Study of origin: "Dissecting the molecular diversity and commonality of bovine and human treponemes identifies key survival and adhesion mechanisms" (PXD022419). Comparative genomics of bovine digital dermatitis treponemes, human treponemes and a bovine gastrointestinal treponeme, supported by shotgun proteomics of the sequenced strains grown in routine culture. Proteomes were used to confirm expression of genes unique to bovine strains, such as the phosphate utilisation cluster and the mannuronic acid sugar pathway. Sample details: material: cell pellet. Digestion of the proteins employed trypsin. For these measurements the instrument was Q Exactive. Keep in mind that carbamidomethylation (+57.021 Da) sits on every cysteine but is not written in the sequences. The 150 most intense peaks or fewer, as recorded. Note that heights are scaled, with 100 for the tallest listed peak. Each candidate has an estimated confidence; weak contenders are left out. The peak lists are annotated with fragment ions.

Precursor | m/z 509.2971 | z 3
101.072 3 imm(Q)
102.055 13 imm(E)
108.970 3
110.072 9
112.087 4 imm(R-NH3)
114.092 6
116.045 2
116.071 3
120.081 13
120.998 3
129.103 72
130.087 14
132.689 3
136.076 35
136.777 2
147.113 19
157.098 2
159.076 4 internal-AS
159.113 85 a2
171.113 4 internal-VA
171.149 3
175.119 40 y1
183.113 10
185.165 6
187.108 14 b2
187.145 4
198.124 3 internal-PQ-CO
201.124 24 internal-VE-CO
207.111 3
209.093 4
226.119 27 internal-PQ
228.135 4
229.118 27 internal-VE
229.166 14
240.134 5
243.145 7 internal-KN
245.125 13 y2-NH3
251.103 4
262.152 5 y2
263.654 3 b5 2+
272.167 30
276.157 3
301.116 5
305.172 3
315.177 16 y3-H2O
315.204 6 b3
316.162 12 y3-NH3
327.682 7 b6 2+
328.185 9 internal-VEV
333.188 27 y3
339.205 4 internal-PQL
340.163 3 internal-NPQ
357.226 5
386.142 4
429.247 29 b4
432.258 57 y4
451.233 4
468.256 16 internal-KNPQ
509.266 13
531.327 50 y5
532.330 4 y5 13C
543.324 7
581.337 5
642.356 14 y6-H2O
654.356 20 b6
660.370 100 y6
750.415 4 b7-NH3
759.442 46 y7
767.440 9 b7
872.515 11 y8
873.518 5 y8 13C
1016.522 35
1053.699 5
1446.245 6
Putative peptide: SVKNPQLVEVVASR
Conf.: 0.99
Mods: none | Chemical formula: C66H116N20O21 | Theoretical neutral mass: 1524.8624 Da | Precursor mass error: +4.6 ppm | Bond coverage: 12 of 13 | From protein: ABC transporter substrate-binding protein (FUT82_09415, A0A0B7GXI0) | Measured neutral mass: 1524.869 Da | Order not fixed by the main ion series: S1-V2